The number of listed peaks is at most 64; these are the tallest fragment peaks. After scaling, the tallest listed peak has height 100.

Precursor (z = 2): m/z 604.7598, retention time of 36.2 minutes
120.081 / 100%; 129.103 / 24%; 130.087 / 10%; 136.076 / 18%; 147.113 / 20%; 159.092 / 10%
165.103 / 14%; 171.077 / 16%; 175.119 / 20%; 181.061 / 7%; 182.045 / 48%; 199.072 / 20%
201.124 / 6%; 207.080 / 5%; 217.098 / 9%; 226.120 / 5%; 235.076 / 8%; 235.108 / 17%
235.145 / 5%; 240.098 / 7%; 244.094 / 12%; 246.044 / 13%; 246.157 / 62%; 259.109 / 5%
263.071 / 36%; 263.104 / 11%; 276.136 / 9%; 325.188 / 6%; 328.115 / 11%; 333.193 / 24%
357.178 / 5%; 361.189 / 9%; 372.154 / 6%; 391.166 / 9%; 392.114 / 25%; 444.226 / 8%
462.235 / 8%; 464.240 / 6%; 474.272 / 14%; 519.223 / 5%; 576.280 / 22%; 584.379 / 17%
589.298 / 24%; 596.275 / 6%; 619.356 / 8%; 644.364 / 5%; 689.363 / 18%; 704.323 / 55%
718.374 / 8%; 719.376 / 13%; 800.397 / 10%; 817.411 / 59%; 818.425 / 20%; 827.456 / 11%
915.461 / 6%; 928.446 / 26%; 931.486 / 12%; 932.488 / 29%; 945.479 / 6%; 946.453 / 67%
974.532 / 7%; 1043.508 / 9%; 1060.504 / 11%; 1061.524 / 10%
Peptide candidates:
- DM(+15.99)ELN(+0.98)DLN(+0.98)AR [0.99]
PTMs: oxidation on M2, deamidation on N5 and deamidation on N8
Molecular formula: C47H77N13O22S
Bond coverage: 8 of 9
Order not fixed by the main ion series: D1-M2
Labelled peaks:
120.081 / 100% (?); 129.103 / 24% (?); 130.087 / 10% (?); 136.076 / 18% (?); 147.113 / 20% (?); 159.092 / 10% (?)
165.103 / 14% (?); 171.077 / 16% (?); 175.119 / 20% (y1); 181.061 / 7% (?); 182.045 / 48% (?); 199.072 / 20% (b2-CH4SO)
201.124 / 6% (?); 207.080 / 5% (?); 217.098 / 9% (?); 226.120 / 5% (?); 235.076 / 8% (a2); 235.108 / 17% (?)
235.145 / 5% (?); 240.098 / 7% (?); 244.094 / 12% (?); 246.044 / 13% (?); 246.157 / 62% (y2); 259.109 / 5% (?)
263.071 / 36% (b2); 263.104 / 11% (?); 276.136 / 9% (?); 325.188 / 6% (?); 328.115 / 11% (b3-CH4SO); 333.193 / 24% (?)
357.178 / 5% (?); 361.189 / 9% (y3); 372.154 / 6% (?); 391.166 / 9% (?); 392.114 / 25% (b3); 444.226 / 8% (?)
462.235 / 8% (?); 464.240 / 6% (?); 474.272 / 14% (y4); 519.223 / 5% (?); 576.280 / 22% (?); 584.379 / 17% (?)
589.298 / 24% (y5); 596.275 / 6% (?); 619.356 / 8% (?); 644.364 / 5% (?); 689.363 / 18% (?); 704.323 / 55% (y6)
718.374 / 8% (?); 719.376 / 13% (?); 800.397 / 10% (?); 817.411 / 59% (y7); 818.425 / 20% (?); 827.456 / 11% (?)
915.461 / 6% (?); 928.446 / 26% (y8-H2O); 931.486 / 12% (?); 932.488 / 29% (?); 945.479 / 6% (?); 946.453 / 67% (y8)
974.532 / 7% (?); 1043.508 / 9% (?); 1060.504 / 11% (?); 1061.524 / 10% (?)

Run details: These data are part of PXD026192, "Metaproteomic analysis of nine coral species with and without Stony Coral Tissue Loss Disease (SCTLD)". Enzyme: trypsin. Data acquired on Orbitrap Fusion Lumos.